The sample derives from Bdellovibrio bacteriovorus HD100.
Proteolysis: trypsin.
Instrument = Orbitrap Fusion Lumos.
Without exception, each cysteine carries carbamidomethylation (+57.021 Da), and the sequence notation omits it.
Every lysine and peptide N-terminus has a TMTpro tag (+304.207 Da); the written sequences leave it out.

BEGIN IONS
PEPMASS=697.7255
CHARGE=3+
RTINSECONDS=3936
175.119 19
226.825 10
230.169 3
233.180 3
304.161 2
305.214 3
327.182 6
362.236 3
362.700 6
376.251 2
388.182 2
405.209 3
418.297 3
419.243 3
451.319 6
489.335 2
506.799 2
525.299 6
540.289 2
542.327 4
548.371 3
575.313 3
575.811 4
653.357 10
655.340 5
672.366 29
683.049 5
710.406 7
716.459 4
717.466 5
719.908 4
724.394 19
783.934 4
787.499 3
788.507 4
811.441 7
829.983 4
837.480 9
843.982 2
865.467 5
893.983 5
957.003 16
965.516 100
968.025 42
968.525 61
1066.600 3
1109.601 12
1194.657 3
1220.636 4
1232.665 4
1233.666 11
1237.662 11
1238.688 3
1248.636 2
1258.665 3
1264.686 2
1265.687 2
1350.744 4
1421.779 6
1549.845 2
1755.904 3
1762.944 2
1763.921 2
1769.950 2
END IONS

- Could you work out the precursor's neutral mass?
  2090.155 Da, which is the difference m/z − 1.00728 multiplied by 3.

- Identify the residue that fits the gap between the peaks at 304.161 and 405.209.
  Taking the difference yields 101.048, in agreement with threonine (T), residue mass 101.048.

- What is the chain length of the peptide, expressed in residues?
  Residues: 16.

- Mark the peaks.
  175.12: y1, 304.16: y2, 405.21: y3, 575.31: y5, 672.37: y6, 506.80: y9 2+, 719.91: y13 2+, 783.93: y14 2+, 865.47: y15 2+, 362.24: b1, 525.30: b2, 653.36: b3, 724.39: b4, 837.48: b5, 710.41: b10 2+, 843.98: b13 2+, 388.18: y3-NH3, 655.34: y6-NH3, 811.44: y7-NH3, 1109.60: y10-NH3, 1237.66: y11-NH3, 1350.74: y12-NH3, 1421.78: y13-NH3, 1549.85: y14-NH3, 305.21: intact tag

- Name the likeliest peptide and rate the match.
    GYQALQNALRPGITER 0.99

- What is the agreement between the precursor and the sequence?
  -0.5 ppm, based on a calculated m/z of 697.7259.

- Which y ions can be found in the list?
  y1, y2, y3, y5, y6, y9, y13, y14 and y15.

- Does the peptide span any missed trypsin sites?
  None.

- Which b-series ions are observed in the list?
  b1, b2, b3, b4, b5, b10 and b13.